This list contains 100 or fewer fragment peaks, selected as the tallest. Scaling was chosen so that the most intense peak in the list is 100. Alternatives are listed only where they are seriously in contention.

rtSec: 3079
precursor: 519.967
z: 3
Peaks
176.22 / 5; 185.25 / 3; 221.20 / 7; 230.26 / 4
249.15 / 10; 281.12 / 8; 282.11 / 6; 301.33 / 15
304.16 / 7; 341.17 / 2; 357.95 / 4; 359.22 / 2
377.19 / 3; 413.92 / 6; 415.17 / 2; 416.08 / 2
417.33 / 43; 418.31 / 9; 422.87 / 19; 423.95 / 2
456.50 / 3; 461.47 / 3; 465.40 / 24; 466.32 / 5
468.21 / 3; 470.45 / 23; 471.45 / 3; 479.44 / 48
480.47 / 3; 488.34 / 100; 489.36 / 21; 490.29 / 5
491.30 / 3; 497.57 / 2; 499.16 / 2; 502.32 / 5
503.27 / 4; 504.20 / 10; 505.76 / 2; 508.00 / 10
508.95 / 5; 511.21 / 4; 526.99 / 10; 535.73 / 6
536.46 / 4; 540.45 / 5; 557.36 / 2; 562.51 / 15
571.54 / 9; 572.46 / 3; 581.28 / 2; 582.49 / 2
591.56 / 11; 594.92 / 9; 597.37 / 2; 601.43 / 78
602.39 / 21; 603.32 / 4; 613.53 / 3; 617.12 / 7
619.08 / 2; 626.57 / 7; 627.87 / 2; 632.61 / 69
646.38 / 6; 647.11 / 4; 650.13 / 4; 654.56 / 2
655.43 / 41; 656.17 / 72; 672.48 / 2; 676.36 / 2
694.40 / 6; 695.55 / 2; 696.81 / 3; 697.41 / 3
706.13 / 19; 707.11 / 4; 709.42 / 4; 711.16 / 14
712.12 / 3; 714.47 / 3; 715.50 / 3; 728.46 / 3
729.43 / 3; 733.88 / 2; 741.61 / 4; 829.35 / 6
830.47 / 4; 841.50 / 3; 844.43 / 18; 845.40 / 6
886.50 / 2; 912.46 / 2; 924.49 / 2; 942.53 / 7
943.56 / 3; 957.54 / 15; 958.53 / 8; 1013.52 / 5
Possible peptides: {"FTKPPTGDILAIER": "confident, 99%"}
Monoisotopic mass: 1556.8562 Da; Explained intensity: 54%; Bonds covered: 9 of 13; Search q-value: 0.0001; Measured neutral mass: 1556.879 Da; Residues whose order the peaks leave open: P4-T6, G7-D8, E13-R14
Ion assignments: 221.20: a2; 249.15: b2; 301.33: y5^2; 304.16: y2; 359.22: b3-18; 377.19: b3; 417.33: y3; 418.31: y3+i; 422.87: b8^2; 479.44: b9^2; 488.34: y4; 489.36: y4+i; 526.99: b10-18^2; 562.51: b11-18^2; 571.54: b11^2; 591.56: y11^2; 601.43: y5; 602.39: y5+i; 655.43: y12^2; 672.48: b6; 706.13: y13^2; 714.47: y6; 844.43: b8; 845.40: b8+i; 886.50: y8; 957.54: b9; 958.53: b9+i

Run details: The sample: organism: Azotobacter chroococcum; strain: NCIMB 8003; material: cells. Digested with trypsin. Tandem mass spectra were obtained on Orbitrap Fusion by means of CID fragmentation. Expect fragment mass errors of up to 0.5 m/z.